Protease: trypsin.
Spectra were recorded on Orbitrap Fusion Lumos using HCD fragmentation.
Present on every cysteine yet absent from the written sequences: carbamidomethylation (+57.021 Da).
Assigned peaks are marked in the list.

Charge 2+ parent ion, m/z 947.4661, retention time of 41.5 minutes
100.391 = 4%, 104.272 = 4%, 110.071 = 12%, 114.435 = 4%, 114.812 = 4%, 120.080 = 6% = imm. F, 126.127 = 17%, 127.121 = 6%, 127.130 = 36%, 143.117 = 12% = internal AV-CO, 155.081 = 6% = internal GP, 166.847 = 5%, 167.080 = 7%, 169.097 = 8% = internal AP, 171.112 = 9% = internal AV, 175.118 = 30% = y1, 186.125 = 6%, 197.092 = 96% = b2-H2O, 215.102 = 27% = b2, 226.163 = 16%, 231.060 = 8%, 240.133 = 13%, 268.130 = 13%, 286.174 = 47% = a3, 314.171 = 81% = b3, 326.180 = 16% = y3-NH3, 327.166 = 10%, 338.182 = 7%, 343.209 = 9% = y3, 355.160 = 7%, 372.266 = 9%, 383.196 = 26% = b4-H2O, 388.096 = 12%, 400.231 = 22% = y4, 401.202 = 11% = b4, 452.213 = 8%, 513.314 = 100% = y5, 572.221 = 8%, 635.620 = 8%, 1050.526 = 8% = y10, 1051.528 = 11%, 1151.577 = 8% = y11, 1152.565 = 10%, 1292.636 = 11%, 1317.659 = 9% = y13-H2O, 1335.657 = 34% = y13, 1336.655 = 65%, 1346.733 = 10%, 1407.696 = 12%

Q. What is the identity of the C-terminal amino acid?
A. Arginine (R).

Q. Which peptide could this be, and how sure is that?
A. [+42.0106]-TAVSSAPSTSTSFDLGPAR (0.99)